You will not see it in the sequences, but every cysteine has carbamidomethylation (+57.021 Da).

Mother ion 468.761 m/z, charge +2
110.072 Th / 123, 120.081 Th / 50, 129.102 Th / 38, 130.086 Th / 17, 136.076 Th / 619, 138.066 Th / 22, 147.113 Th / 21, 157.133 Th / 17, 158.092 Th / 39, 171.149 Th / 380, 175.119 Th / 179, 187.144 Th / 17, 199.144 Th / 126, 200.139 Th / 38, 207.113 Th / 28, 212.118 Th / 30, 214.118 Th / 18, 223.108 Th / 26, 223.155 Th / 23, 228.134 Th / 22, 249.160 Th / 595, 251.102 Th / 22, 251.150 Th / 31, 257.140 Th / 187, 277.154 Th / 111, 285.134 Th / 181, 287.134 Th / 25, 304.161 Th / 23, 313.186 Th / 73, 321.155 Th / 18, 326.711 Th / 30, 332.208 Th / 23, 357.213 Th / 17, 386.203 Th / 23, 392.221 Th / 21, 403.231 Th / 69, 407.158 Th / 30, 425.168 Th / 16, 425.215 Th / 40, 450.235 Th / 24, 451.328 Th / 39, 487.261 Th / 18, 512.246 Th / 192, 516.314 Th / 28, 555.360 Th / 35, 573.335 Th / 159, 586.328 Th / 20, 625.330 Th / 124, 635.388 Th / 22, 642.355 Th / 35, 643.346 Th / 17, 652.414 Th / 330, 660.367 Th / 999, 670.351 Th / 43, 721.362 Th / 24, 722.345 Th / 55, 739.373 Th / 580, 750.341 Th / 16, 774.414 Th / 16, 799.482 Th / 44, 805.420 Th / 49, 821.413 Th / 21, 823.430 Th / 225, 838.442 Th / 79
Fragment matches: [(175.119, "y1"), (304.161, "y2"), (403.231, "y3"), (516.314, "y4"), (573.335, "y5"), (660.367, "y6"), (823.430, "y7"), (277.154, "b2"), (158.092, "y1-NH3"), (287.134, "y2-NH3"), (386.203, "y3-NH3"), (642.355, "y6-H2O"), (643.346, "y6-NH3"), (805.420, "y7-H2O"), (249.160, "a2"), (223.108, "internal YS-CO"), (251.102, "internal YS"), (357.213, "internal SGLV"), (136.076, "imm(Y)")]
First choice: LYSGLVER (secure)
Calculated monoisotopic mass: 935.5076 Da
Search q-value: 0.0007
Organism: Phaffia rhodozyma
Observed mass: 935.507 Da
Another precursor seems to contribute: VVNLSSYR/2 at m/z 469.26, with b2 199.144, b3 313.186, y3 425.215, y4 512.246, y5 625.330, y6 739.373, y7 838.442

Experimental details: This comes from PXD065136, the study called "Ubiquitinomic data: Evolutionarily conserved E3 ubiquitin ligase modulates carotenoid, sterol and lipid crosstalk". Derived from Phaffia rhodozyma. Experimental condition: strain: CBS 6938; genotype: wild type; material: cells; time: 12 h culture; extract: K-ε-GG ubiquitin remnant peptide enrichment. The digesting enzyme was trypsin. The mass spectrometer used was Q Exactive HF-X, with HCD as the fragmentation method.